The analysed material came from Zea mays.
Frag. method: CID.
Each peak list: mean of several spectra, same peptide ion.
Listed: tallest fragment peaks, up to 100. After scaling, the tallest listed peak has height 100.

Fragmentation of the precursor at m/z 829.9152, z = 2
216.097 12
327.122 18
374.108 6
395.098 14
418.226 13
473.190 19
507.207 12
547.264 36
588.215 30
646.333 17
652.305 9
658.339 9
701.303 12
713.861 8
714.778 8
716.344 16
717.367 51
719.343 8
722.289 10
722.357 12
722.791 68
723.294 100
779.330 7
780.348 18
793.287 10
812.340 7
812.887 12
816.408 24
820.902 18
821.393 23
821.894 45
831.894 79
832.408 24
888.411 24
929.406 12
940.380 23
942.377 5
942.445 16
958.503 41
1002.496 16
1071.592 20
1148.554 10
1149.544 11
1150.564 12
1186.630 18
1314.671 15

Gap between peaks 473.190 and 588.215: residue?
The match is aspartate (D): gap 115.025, residue mass 115.027.

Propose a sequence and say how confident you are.
1. NTEQDLQLAVEEAAK - 99%

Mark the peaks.
216.097 is b2+ | 327.122 is b3-H2O+ | 418.226 is y4+ | 473.190 is b4+ | 547.264 is y5+ | 588.215 is b5+ | 646.333 is y6+ | 701.303 is b6+ | 713.861 is y13-NH3++ | 717.367 is y7+ | 722.357 is y13++ | 812.340 is b7-NH3+ | 820.902 is precursor-H2O++ | 821.393 is precursor-NH3++ | 942.445 is b8+ | 958.503 is y9+ | 1071.592 is y10+ | 1186.630 is y11+ | 1314.671 is y12+